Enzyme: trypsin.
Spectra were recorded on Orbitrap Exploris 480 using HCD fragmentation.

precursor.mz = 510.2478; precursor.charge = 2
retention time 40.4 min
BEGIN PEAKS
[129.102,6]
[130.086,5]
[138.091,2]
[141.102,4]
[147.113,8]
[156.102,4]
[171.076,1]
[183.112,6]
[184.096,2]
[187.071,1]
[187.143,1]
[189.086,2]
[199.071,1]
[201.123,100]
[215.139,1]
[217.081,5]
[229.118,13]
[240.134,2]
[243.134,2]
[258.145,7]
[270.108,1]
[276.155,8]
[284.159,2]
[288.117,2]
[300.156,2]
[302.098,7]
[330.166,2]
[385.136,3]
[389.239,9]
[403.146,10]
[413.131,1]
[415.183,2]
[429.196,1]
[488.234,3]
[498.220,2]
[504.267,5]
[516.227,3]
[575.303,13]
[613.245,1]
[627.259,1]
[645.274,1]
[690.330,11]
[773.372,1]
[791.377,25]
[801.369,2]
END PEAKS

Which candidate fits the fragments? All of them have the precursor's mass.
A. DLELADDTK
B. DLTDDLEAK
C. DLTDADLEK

DLTDADLEK, choice C.

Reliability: firm
Fragment matches: 147.113 (y1) | 276.155 (y2) | 389.239 (y3) | 504.267 (y4) | 575.303 (y5) | 690.330 (y6) | 791.377 (y7) | 229.118 (b2) | 330.166 (b3) | 516.227 (b5) | 129.102 (y1-18) | 130.086 (y1-17) | 258.145 (y2-18) | 773.372 (y7-18) | 498.220 (b5-18) | 613.245 (b6-18) | 201.123 (a2) | 488.234 (a5) | 187.071 (internal DA) | 187.143 (internal LT-28) | 189.086 (internal TD-28) | 199.071 (internal TD-18) | 215.139 (internal LT) | 217.081 (internal TD) | 243.134 (internal LE) | 270.108 (internal TDA-18) | 288.117 (internal TDA) | 300.156 (internal ADL) | 302.098 (internal DAD) | 403.146 (internal TDAD) | 415.183 (internal DADL) | 429.196 (internal ADLE)